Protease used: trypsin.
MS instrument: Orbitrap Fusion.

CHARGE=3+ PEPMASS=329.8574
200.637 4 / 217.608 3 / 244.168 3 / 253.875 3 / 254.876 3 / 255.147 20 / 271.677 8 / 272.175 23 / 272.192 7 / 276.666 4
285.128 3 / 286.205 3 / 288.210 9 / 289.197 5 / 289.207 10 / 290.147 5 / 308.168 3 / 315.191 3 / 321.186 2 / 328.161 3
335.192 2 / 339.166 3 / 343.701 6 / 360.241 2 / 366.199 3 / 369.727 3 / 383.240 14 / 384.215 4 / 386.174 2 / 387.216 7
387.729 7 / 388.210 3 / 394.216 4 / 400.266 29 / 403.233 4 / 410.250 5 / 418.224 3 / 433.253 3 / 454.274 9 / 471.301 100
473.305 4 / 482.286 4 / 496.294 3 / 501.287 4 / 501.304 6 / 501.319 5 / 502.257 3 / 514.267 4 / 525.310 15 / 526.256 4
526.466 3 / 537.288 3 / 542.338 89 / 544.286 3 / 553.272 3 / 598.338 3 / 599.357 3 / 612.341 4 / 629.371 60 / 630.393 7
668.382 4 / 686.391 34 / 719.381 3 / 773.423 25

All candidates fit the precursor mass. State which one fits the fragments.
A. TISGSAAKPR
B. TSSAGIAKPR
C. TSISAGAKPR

A, that is, TISGSAAKPR. b and y ions matched in the spectrum: 12 for A, 4 for B and 7 for C.

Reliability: 0.99
Fragment matches: y4 471.30; y5 542.34; y6 629.37; y7 686.39; y3 400.27; y8 773.42; y2 272.18; y2-NH3 255.15; y5-NH3 525.31; y3-NH3 383.24; y4-NH3 454.27; y5 2+ 271.68; y8 2+ 387.22; y7 2+ 343.70; y7-H2O 668.38; y3 2+ 200.64; y6-NH3 612.34; y6 2+ 315.19; y7-NH3 2+ 335.19